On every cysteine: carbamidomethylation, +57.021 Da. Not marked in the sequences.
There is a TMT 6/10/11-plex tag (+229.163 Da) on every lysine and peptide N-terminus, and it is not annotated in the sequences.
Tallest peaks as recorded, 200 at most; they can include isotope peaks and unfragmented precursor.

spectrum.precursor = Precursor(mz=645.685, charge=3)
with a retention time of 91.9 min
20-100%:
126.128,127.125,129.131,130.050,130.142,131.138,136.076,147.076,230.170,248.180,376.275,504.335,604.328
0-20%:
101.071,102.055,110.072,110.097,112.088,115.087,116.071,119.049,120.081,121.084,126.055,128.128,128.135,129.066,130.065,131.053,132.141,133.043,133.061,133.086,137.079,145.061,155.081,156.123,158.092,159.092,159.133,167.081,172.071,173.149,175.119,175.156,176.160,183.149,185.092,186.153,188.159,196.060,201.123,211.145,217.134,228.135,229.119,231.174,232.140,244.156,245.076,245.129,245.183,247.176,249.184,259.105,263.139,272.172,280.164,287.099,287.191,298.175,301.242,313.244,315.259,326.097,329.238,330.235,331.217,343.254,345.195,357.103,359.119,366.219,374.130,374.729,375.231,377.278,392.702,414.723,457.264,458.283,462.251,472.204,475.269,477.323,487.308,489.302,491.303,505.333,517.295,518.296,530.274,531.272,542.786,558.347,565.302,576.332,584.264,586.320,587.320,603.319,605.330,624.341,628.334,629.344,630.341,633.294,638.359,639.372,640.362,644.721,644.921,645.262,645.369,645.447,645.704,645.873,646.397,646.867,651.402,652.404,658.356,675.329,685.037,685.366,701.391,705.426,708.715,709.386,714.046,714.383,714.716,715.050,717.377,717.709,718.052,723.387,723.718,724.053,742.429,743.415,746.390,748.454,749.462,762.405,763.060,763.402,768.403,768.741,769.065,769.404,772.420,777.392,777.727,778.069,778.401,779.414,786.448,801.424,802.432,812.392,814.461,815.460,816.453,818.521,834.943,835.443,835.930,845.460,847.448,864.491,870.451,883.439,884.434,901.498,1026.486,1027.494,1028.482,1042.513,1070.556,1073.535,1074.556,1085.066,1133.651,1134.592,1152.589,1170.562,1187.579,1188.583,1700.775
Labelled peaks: 376.275 is y1 +K, 504.335 is y2 +Q, 651.402 is y3 +F, 748.454 is y4 +P, 374.729 is y4 2+, 331.217 is b1 +T, 517.295 is b2 +W, 604.328 is b3 +S, 814.461 is b5 +PL, 901.498 is b6 +S, 1187.579 is b9 +GND, 487.308 is y2-NH3, 244.156 is y2-NH3 2+, 366.219 is y4-NH3 2+, 586.320 is b3-H2O, 1170.562 is b9-NH3, 489.302 is a2, 576.332 is a3, 259.105 is int SGN, 280.164 is int SPL-H2O, 287.099 is int GND, 298.175 is int SPL, 374.130 is int SGND, 584.264 is int PLSGND, 101.071 is Imm-Q, 120.081 is Imm-F, 159.092 is Imm-W, 230.170 is whole tag, 126.128 is reporter, 127.125 is reporter, 128.128 is reporter, 128.135 is reporter, 129.131 is reporter, 130.142 is reporter, 131.138 is reporter, 121.084 is Imm-F 13C, 132.141 is reporter 13C, 231.174 is whole tag 13C, 375.231 is y4 2+ 13C, 377.278 is y1 13C, 518.296 is b2 13C, 587.320 is b3-H2O 13C, 605.330 is b3 13C, 652.404 is y3 13C, 749.462 is y4 13C, 815.460 is b5 13C, 1188.583 is b9 13C
Potential peptides:
1) TWSPLSGNDPFQK [firm, 99%]
Theoretical neutral mass: 1934.0304 Da
Explained intensity: 48%
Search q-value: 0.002
Termini: one end was not made by the enzyme

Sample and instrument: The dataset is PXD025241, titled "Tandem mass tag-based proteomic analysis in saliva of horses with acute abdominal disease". In terms of species, the sample is from Equus caballus. Experimental condition: material: saliva; mixed conditions: acute abdominal disease and healthy horses with pooled internal standard. Digestion protease: trypsin. MS used: Q Exactive Plus.